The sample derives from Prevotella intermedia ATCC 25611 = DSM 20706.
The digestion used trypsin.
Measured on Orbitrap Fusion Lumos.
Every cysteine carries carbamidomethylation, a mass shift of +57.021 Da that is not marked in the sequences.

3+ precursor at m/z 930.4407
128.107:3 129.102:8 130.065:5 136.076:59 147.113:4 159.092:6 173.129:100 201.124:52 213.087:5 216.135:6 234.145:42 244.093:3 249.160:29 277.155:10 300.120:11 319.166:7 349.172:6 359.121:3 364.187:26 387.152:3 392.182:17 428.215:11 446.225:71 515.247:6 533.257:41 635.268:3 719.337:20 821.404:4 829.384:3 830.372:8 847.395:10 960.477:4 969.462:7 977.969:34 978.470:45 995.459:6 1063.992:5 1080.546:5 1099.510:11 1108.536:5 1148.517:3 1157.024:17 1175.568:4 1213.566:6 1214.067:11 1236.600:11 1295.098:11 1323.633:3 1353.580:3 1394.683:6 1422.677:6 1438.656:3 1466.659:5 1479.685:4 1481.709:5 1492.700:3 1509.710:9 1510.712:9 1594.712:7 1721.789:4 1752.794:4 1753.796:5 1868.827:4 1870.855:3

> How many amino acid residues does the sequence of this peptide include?
24 residues in total.

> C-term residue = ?
Lysine, symbol K.

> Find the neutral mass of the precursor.
Taking the proton mass 1.00728 off the m/z and then multiplying by 3 gives 2788.300 Da.

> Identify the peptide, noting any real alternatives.
- TVYLDAGDPTDRYFTNIQWSPDSK | 99%

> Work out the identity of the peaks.
129.102  y1-H2O
136.076  immonium Y
147.113  y1
159.092  immonium W
173.129  a2
201.124  b2
213.087  int. DP
216.135  y2-H2O
234.145  y2
244.093  int. DAG
249.160  int. YL-CO
277.155  int. YL
300.120  int. SPD
349.172  y3
359.121  int. DAGD
364.187  b3
387.152  int. SPDS
392.182  int. YLD
428.215  y4-H2O
446.225  y4
515.247  y5-H2O
533.257  y5
719.337  y6
821.404  y13++
829.384  y7-H2O
830.372  y7-NH3
847.395  y7
960.477  y8
969.462  y16-NH3++
977.969  y16++
978.470  y16++ isotope
1063.992  y18++
1099.510  y19++
1148.517  b11
1157.024  y20++
1175.568  y10
1213.566  y21++
1214.067  y21++ isotope
1295.098  y22++

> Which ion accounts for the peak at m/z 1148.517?
m/z 1148.517 = b11; the first 11 residues (TVYLDAGDPTD), charge 1+.

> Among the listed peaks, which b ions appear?
b2, b3 and b11.